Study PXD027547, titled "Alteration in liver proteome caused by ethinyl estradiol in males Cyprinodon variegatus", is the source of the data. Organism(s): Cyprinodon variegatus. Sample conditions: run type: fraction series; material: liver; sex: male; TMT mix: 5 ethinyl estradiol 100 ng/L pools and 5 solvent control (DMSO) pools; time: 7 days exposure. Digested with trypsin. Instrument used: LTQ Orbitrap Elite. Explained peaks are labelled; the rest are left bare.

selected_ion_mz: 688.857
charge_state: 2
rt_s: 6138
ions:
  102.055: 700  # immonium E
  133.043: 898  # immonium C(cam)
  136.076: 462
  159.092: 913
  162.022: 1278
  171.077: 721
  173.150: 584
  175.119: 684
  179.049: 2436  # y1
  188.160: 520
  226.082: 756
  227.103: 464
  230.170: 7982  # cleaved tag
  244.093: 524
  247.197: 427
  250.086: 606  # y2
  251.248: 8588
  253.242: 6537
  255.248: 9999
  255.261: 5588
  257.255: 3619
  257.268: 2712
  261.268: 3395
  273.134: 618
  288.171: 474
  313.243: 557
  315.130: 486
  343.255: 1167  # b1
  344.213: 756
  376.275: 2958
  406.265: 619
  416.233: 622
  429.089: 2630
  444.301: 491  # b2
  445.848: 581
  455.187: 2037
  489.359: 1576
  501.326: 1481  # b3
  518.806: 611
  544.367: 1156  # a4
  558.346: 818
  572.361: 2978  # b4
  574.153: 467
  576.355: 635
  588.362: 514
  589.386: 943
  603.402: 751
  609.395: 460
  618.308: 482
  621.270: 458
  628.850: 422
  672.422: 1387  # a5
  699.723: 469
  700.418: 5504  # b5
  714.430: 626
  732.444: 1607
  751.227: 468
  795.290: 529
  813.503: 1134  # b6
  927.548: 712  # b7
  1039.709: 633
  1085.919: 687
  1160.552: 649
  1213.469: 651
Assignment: [+229.1629]-LTGAQINEAAC[+57.0215] (0.99)
Modifications: a TMT 6/10/11-plex tag on the N-terminus and carbamidomethylation on C11
Elemental formula: C54[13C]4H98N15[15N]O20S
Matched intensity: 28%
Bonds covered: 9 of 10
Residues whose order the peaks leave open: E8-A9